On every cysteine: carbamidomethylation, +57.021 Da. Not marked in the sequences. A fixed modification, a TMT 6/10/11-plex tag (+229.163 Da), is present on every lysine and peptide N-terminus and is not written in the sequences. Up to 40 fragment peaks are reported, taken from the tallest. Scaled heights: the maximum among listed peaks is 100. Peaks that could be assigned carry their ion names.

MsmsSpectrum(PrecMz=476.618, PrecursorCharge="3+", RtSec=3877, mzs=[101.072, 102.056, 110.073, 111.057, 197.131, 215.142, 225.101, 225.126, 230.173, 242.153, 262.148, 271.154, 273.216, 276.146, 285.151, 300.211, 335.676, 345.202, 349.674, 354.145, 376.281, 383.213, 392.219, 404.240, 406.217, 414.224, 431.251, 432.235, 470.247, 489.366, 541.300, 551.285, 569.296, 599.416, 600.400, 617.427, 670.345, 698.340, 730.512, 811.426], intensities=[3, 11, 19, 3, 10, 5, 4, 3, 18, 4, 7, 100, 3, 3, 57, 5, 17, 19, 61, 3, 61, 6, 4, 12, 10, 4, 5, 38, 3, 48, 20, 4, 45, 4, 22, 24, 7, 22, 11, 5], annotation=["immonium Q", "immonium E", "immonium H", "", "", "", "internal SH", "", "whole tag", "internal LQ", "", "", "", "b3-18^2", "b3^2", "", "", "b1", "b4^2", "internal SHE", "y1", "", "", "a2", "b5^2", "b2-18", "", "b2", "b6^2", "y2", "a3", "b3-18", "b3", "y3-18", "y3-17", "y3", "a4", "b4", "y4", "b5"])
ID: DSHELQIK, near certain, 99%
Mods: only the fixed ones | Monoisotopic mass: 1426.8186 Da | Backbone bonds with an ion: 7 of 7 | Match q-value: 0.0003 | Protein match: succinate dehydrogenase (Dhaf_0744, B8FW22) | Organism: Desulfitobacterium hafniense | Observed mass: 1426.832 Da

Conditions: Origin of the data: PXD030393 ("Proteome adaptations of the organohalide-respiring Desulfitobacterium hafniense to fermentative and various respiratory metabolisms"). Organism: Desulfitobacterium hafniense DCB-2. The sample: strain: DCB-2; material: cells; extract: OFF-Gel peptide fraction; fraction: 05. Digestion of the proteins employed trypsin. Mass spectrometer Orbitrap Fusion Lumos, fragmentation HCD.